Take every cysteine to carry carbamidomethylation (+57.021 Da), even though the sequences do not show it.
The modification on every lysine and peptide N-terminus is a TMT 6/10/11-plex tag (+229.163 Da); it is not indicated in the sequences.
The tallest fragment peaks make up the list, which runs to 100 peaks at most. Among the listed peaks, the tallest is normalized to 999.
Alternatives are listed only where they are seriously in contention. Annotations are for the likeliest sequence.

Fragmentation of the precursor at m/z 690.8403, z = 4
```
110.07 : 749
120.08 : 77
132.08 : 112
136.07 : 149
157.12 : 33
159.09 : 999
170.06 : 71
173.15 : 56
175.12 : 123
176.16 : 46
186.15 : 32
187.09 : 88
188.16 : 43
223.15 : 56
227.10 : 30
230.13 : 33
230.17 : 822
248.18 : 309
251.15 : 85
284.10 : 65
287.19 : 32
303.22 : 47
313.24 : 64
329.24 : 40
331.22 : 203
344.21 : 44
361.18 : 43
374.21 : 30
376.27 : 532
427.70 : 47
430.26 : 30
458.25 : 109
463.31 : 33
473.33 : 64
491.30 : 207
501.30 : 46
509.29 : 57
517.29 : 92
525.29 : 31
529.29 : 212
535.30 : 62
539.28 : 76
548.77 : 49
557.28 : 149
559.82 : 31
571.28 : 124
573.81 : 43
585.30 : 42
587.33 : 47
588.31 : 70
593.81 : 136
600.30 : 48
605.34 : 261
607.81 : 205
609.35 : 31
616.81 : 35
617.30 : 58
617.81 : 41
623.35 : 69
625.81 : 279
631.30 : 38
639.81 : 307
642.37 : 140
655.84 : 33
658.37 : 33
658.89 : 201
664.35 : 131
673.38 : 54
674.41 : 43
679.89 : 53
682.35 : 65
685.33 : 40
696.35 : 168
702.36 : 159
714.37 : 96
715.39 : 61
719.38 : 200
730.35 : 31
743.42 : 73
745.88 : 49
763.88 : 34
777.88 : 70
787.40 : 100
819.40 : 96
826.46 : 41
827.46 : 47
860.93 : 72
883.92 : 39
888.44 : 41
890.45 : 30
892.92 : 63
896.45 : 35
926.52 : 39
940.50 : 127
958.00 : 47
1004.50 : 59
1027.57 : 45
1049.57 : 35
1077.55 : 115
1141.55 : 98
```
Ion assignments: 376.27 y1; 491.30 y2; 605.34 y3; 719.38 y4; 685.33 y9++; 344.21 b1; 458.25 b2; 529.29 b3; 642.37 b4; 743.42 b5; 890.45 b6; 1004.50 b7; 1141.55 b8; 571.28 b8++; 639.81 b9++; 696.35 b10++; 777.88 b11++; 892.92 b13++; 587.33 y3-H2O; 588.31 y3-NH3; 702.36 y4-NH3; 888.44 y5-NH3; 826.46 b6-CH4SO; 940.50 b7-CH4SO; 1077.55 b8-CH4SO; 631.30 b9-NH3++; 819.40 b12-H2O++; 883.92 b13-H2O++; 430.26 a2; 501.30 a3; 223.15 internal HL-CO; 251.15 internal HL; 110.07 immonium H; 136.07 immonium Y; 159.09 immonium W; 230.17 intact tag
Assignment: NNAITM(ox)NHHLYTEAWNNDK
Confidence: near certain
Next best: nothing close
Chemical formula: C114[13C]8H184N32[15N]2O37S; Theoretical neutral mass: 2759.3491 Da; Precursor mass error: -6.2 ppm; Explained intensity: 59%; Measured neutral mass: 2759.332 Da

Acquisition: Protease: trypsin. Note that fragmentation was by HCD.